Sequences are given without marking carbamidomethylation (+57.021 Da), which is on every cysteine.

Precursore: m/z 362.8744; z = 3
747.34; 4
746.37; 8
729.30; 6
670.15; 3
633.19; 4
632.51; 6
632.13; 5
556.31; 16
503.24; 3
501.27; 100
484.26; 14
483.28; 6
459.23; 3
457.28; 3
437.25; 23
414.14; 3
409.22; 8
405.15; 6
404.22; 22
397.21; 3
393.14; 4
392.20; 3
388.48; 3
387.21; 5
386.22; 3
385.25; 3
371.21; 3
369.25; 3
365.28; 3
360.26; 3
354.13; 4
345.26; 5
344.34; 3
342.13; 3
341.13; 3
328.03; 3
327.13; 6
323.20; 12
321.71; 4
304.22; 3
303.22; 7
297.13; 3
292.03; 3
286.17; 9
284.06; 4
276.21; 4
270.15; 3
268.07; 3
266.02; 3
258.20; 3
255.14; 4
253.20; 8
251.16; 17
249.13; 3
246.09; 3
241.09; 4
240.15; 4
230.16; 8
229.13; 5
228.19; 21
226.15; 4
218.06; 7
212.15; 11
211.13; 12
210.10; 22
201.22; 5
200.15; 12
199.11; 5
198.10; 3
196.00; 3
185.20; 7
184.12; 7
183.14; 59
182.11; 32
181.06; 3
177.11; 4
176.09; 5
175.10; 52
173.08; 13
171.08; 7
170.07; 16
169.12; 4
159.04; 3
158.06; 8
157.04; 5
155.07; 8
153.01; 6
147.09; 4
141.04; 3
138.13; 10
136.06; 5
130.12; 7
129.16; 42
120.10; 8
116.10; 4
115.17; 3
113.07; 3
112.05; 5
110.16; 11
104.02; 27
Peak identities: {"501.27": "y4", "175.10": "y1", "104.02": "imm M", "437.25": "b4-H2O", "210.10": "b2-H2O", "404.22": "y3", "228.19": "b2 or b4^2", "251.16": "y4^2", "484.26": "y4-NH3", "200.15": "a2", "323.20": "b3-H2O", "286.17": "y2-NH3", "158.06": "y1-NH3", "746.37": "y6", "303.22": "y2", "405.15": "y3 isotope", "747.34": "y6 isotope", "341.13": "b3"}
Rank 1: QVLNMPTKR (confidence 0.99)
Theoretical neutral mass: 1085.6015 Da | Share of listed intensity explained: 41% | Bond coverage: 5 of 8 | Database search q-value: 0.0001 | Source protein: 3-octaprenyl-4-hydroxybenzoate carboxy-lyase (ubiD, P58194) | Species: Escherichia coli | Measured neutral mass: 1085.601 Da

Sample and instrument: The sample derives from Escherichia coli. Sample details: material: cells. Enzyme: trypsin. Recorded on Orbitrap Fusion Lumos. Fragment tolerance: 0.5 m/z.